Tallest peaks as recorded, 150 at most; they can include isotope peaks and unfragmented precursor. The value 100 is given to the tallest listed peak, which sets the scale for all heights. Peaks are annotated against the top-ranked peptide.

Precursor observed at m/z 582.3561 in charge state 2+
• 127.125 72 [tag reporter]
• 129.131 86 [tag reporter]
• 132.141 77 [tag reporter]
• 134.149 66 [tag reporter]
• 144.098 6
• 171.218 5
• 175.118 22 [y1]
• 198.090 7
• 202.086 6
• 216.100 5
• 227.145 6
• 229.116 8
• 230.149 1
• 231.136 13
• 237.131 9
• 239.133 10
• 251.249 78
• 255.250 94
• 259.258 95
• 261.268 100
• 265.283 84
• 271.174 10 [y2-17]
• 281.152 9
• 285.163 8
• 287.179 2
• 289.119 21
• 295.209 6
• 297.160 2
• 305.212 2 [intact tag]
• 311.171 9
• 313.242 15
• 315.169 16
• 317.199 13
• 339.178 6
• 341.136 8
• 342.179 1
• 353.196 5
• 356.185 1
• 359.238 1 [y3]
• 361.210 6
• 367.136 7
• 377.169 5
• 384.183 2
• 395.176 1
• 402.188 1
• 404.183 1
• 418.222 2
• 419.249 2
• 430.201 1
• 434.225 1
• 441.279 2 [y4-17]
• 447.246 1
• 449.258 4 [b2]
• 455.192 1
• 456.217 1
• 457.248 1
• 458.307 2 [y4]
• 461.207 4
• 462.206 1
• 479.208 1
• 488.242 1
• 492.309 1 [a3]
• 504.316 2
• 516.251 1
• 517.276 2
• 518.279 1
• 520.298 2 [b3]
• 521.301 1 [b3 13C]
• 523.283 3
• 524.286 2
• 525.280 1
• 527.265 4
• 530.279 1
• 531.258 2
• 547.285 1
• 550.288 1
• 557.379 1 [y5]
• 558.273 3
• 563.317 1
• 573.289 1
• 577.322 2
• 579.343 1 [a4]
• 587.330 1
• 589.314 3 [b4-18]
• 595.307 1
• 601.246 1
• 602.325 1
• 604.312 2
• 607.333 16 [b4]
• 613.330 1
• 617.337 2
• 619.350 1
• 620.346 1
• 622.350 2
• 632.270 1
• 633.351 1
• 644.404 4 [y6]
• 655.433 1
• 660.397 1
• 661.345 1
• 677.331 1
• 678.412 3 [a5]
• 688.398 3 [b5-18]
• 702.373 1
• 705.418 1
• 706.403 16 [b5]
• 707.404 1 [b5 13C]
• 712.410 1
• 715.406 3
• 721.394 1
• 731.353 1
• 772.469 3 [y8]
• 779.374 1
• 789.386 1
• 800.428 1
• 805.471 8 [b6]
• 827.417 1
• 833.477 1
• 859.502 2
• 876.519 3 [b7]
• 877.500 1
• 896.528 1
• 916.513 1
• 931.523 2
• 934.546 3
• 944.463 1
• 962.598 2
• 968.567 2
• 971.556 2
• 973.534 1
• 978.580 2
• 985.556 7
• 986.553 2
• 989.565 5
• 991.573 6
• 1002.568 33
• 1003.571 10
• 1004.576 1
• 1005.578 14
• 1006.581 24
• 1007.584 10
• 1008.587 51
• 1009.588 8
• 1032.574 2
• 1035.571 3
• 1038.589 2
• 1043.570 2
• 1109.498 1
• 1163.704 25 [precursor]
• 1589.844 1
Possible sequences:
1. (+304.21)-SGASVVAIR (confidence 90%)
Mods: a TMTpro tag on the N-terminus | Molecular formula: C44[13C]7H91N13[15N]2O15 | Monoisotopic mass: 1162.6995 Da | Error: -1.6 ppm | Share of listed intensity explained: 31% | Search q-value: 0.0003 | Protein's organism: Cricetulus griseus | Observed mass: 1162.698 Da | Residues the ladder does not order: none

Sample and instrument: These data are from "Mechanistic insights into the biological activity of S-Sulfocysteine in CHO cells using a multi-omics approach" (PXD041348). Organism(s): Cricetulus griseus. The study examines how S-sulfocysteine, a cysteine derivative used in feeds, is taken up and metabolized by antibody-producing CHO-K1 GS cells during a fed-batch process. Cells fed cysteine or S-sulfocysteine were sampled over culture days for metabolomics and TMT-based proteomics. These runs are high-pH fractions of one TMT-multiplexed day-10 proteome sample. Sample conditions: run type: fraction series; strain: CHO-K1 GS; material: cells; extract: tryptic peptides, high pH reversed-phase fraction; fraction: fraction 3. The sample was digested using trypsin. Recorded on timsTOF Pro.